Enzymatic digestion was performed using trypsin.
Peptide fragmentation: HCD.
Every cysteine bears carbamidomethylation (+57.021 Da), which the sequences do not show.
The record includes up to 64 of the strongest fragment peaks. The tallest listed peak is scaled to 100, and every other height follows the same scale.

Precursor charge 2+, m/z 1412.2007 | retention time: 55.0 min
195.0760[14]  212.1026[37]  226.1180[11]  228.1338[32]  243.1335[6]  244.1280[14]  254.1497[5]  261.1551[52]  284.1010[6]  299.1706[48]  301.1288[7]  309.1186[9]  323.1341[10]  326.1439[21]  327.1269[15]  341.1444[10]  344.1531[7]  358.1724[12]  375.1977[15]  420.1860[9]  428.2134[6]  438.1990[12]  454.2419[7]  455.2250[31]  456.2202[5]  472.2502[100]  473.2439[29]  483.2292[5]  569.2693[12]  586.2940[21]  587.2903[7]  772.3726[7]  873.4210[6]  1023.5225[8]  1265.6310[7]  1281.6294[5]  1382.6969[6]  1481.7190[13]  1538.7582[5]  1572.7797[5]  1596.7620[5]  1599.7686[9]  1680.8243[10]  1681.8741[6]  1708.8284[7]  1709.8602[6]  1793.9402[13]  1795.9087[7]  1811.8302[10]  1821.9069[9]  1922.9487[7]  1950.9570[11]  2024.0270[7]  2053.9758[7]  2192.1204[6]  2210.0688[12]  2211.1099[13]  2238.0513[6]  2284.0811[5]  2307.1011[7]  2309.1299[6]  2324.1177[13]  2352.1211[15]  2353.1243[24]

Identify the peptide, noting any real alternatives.
* LNALEPDNRIESEGGLIETWNPNNK (confident, 98%)

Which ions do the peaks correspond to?
y2 261.1551 | y3 375.1977 | y4 472.2502 | y5 586.2940 | y6 772.3726 | y7 873.4210 | b2 228.1338 | b3 299.1706 | b9 1023.5225 | b11 1265.6310 | b13 1481.7190 | b14 1538.7582 | b16 1708.8284 | b17 1821.9069 | b18 1950.9570 | b21 2352.1211 | y2-NH3 244.1280 | y3-NH3 358.1724 | y4-H2O 454.2419 | y4-NH3 455.2250 | y5-NH3 569.2693 | y18-NH3 2053.9758 | a17 1793.9402 | int(NP) 212.1026 | int(LE) 243.1335 | int(WN) 301.1288 | int(NPN) 326.1439 | int(PDN) 327.1269 | int(NALE) 428.2134 | int(PDNR) 483.2292 | b21 13C 2353.1243